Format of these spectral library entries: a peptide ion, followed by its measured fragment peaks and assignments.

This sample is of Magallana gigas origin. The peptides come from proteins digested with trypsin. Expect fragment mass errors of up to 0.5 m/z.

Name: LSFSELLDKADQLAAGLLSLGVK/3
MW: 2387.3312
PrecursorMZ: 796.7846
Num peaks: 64
416.32 12 y4
503.31 41 y5
504.30 13 y5+i
616.41 30 y6
617.51 10 y6+i
665.64 10
674.21 21
675.02 15
684.28 14
701.23 10
707.42 13
708.34 29
709.76 14
710.49 13
721.83 10
729.51 19 y7
730.70 22
731.46 27
743.44 12
745.54 17
757.66 15
766.65 61 b14²⁺
767.45 13
772.50 11
778.31 19
779.42 32
784.71 17
785.62 14
786.52 97 y8
787.52 47 y8+i
802.03 17 b15²⁺
821.71 11
830.64 41 b16²⁺
831.55 12
856.63 15 y17²⁺
857.56 65 y9
858.53 28 y9+i
878.65 11
887.15 63 b17²⁺
888.06 16
920.58 10
928.57 35 y10
929.62 27
930.65 13
934.66 10 b18-H2O²⁺
937.78 11
938.73 11
942.62 16
943.64 88 b18²⁺
944.49 20
969.81 11
975.72 22
977.78 10 y19²⁺
978.56 16
987.15 45 b19²⁺
988.06 12
995.39 12
1034.72 34 b20-H2O²⁺
1043.66 17 b20²⁺
1072.17 39 b21²⁺
1073.14 10
1112.71 11
1121.75 100 b22²⁺
1122.58 28
Probability correct: 99%

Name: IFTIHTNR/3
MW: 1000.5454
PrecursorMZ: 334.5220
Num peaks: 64
120.16 2 immonium F
169.19 3
183.18 3
211.18 3
217.21 5
218.18 3
233.25 19 a2
234.22 2
245.24 6
246.31 4
247.17 2
249.57 2
250.31 5
261.28 15 b2
264.35 7
278.31 2
289.31 6 y2
300.81 2
306.50 6
307.31 2
312.43 4
313.69 2
316.40 3
317.37 3
319.58 8
320.71 5
322.75 20
323.47 4
325.00 10
325.91 5
328.60 55 precursor-H2O³⁺
343.45 3
357.33 4
360.34 2
361.27 3
362.44 15 b3 or y6-H2O²⁺
370.42 4
371.42 98 y6²⁺
372.27 3
373.63 6
379.59 4
389.01 2
390.30 4 y3
402.33 3
407.41 2
421.26 15
422.27 17
423.23 9
427.01 3
435.99 37 y7-H2O²⁺
436.91 2
440.33 3
443.55 2
444.94 100 y7²⁺
445.75 2
451.55 3
452.28 2
458.35 9
466.29 2
483.10 2
503.28 2
527.26 2
553.24 5
554.23 4
Probability correct: 99%

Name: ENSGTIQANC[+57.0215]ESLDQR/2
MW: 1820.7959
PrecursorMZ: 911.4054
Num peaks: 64
303.27 32 y2
418.26 26 y3
436.26 7
453.23 31
454.30 7
471.26 17 b5-H2O
531.34 13 y4
538.27 13
566.26 35
567.26 16
584.29 16 b6-H2O
585.28 8
602.30 7 b6
618.35 41 y5
619.39 11 y5+i
695.36 9
712.38 13 b7-H2O
713.38 11
730.48 7
747.40 19 y6
748.43 7 y6+i
766.47 9
780.77 8
781.51 15
783.39 24 b8-H2O
784.35 14
790.00 40 y14²⁺
801.46 11 b8
832.58 6
847.46 7
850.55 10
852.84 7
862.59 11
868.46 26
876.05 20
884.96 31
890.38 9 y7-NH3
891.48 12
893.59 69
894.46 54
895.46 8
896.52 7
898.56 20
899.57 9
900.70 7
902.06 9
902.94 8
1004.53 6 y8-NH3
1021.43 69 y8
1022.42 23 y8+i
1057.41 6 b10-H2O
1075.52 10 b10
1092.48 82 y9
1093.47 35 y9+i
1186.59 12
1187.51 6
1203.47 21 y10-NH3
1204.45 16
1220.54 100 y10
1221.54 42 y10+i
1333.58 24 y11
1334.66 11 y11+i
1519.54 14 b14
1520.70 9 b14+i
Probability correct: 99%

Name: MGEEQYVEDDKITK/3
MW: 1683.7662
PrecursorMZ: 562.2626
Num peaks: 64
249.23 2
420.29 2
424.79 2 y7²⁺
454.55 5
473.66 2
474.50 2
505.02 2
508.37 2
517.19 3
526.66 3
527.47 2
533.37 2
536.30 2
540.58 2
541.24 2
542.14 6
543.04 5
544.24 6
545.09 4
546.36 11
547.09 4
548.07 2
549.33 4
550.49 6
552.53 12
553.47 8
555.47 5
570.15 4
602.98 2
611.07 3
612.06 2
620.16 4
631.41 2
656.05 4
660.53 4
662.51 2
675.62 3
684.55 9 y11²⁺
685.59 2
688.99 3
705.54 16
710.09 10
711.09 4
718.64 3
719.40 2
720.68 4
721.56 4
731.91 3
735.67 2
738.36 3 b6
739.62 3
740.64 2
749.08 18 y12²⁺
749.94 3
768.58 5
769.65 2
777.61 100 y13²⁺
778.43 19
786.83 3
848.48 4 y7
849.60 2 y7+i
907.44 4
908.48 3
909.50 2
Probability correct: 99%